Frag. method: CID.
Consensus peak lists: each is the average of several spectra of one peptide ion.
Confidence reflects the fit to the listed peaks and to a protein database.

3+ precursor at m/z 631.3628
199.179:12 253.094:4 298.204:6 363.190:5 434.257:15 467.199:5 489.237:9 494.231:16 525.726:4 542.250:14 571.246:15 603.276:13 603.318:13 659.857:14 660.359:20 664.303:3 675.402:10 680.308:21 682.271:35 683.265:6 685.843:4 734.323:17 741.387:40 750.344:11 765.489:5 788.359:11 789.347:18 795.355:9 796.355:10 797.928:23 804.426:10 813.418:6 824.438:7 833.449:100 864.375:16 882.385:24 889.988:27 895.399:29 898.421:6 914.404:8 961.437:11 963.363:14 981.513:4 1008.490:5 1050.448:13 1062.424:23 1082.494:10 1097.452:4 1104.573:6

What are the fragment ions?
434.257 [y(4)], 675.402 [y(7) +GAI], 804.426 [y(8) +E], 1104.573 [y(11) +GDK], 603.318 [y(12)^2 +T], 659.857 [y(13)^2 +L], 741.387 [y(14)^2 +Y], 797.928 [y(15)^2 +L], 833.449 [y(16)^2 +A], 889.988 [y(17)^2 +L], 298.204 [b(3) +LLA], 824.438 [y(16)-H2O^2], 199.179 [a(2)], 660.359 [y(13)^2+i]

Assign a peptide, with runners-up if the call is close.
LLALYLTGDKEGAISSLK (prob. 99%)

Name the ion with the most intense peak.
Assignment for m/z 833.449: y(16)^2, i.e. the last 16 residues (ALYLTGDKEGAISSLK), charge 2+.